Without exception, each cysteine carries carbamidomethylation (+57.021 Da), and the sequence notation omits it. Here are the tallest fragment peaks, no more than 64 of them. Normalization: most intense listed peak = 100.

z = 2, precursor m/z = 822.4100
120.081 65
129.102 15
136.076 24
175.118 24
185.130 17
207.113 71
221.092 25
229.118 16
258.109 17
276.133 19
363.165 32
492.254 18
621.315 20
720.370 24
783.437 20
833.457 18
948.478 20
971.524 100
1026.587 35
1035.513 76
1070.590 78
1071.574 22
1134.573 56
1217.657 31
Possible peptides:
1) SFQFVSDLVEGLM(+15.99)R - 99%
Modifications: oxidation on M13
Backbone bonds with an ion: 8 of 13
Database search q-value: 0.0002
Residues the ladder does not order: S1-Q3, V9-E10, G11-M13
Annotated peaks:
120.081 65 imm F
129.102 15 ?
136.076 24 ?
175.118 24 y_1
185.130 17 ?
207.113 71 a_2
221.092 25 ?
229.118 16 int. DL
258.109 17 ?
276.133 19 int. FQ
363.165 32 b_3
492.254 18 y_4
621.315 20 ?
720.370 24 y_6
783.437 20 ?
833.457 18 y_7
948.478 20 y_8
971.524 100 ?
1026.587 35 ?
1035.513 76 y_9
1070.590 78 ?
1071.574 22 ?
1134.573 56 y_10
1217.657 31 y_11-CH4SO

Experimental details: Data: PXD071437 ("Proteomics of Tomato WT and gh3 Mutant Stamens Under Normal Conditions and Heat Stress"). The sample was taken from Solanum lycopersicum. Sample details: strain: Micro-Tom; material: stamens from 10 mm floral buds. The proteins had been digested by trypsin. The mass spectrometer used for acquisition was Q Exactive.